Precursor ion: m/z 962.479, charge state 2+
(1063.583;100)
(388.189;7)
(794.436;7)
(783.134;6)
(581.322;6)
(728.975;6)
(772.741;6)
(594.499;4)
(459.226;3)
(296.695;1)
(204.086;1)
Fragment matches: 794.436 y8+ | 1063.583 y11+ +PTA | 388.189 b3+ +(pyro)-QYI | 459.226 b4+ +A
Peptide call: (pyro)-QYIASNSNPTATIAFGGTK (tentative)
Precursor neutral mass: 1922.943 Da

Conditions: The protease used was trypsin. Instrument = Q Exactive.